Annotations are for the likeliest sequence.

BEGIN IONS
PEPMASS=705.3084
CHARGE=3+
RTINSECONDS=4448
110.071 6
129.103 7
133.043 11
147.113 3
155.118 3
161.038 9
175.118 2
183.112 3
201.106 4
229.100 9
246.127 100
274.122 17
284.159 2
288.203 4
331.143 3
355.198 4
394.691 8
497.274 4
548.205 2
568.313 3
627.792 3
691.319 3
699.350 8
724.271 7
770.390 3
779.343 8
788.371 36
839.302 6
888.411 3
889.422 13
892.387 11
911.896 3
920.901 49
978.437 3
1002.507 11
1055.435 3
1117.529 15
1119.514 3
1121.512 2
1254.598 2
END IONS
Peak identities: 110.071: Imm-H | 133.043: a1 | 175.118: y1 | 246.127: a2 | 274.122: b2 | 331.143: b3 | 394.691: y7²⁺ | 627.792: y11²⁺ | 691.319: y6 | 779.343: y14²⁺ | 788.371: y7 | 889.422: y8 | 892.387: y16²⁺ | 911.896: y17-H2O²⁺ | 920.901: y17²⁺ | 1002.507: y9 | 1117.529: y10 | 1254.598: y11
Proposed peptide: C[Carbamidomethyl]IGPEGDMHDITPGEC[Carbamidomethyl]AVR
Confidence in the match: near certain, 99%
Molecular formula: C85H136N26O31S3
Mass error: +0.3 ppm
Intensity explained: 76%
Bonds covered: 10 of 18
Order not fixed by the main ion series: C1-I2, P4-E5, G6-M8, G14-V18

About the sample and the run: Sample origin: Homo sapiens. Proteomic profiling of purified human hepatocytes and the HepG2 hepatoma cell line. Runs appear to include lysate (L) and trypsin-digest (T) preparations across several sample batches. The sample: method: Q Exactive, LC-MS/MS. The fragmentation method was HCD.